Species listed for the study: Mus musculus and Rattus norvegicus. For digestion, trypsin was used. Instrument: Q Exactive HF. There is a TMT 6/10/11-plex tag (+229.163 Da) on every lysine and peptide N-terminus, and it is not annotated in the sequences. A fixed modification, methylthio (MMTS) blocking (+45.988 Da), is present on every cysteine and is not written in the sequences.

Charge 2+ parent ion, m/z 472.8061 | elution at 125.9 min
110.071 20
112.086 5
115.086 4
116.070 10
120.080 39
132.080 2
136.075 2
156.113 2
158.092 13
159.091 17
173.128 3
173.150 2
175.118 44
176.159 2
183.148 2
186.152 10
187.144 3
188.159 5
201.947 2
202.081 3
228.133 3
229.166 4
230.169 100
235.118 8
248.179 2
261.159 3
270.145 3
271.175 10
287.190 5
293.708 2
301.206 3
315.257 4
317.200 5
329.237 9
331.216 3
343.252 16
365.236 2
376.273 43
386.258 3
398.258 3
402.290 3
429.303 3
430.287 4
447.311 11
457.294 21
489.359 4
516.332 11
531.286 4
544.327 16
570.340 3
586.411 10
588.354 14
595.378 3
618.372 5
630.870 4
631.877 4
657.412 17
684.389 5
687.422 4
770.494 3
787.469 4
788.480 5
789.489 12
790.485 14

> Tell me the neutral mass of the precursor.
Using (m/z − 1.00728) × 2, the mass is 943.598 Da.

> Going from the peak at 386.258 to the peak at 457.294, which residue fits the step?
The gap comes to 71.036. The residue that fits is alanine (A), residue mass 71.037.

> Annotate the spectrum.
112.086 imm(R-17), 158.092 y1-17, 175.118 y1, 230.169 tag ion, 271.175 y2-17, 287.190 b1, 386.258 b2, 429.303 a3, 457.294 b3, 516.332 a4, 544.327 b4, 657.412 b5, 770.494 b6

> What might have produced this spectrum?
  GVASILR (0.85)
  GVASLLR (0.10)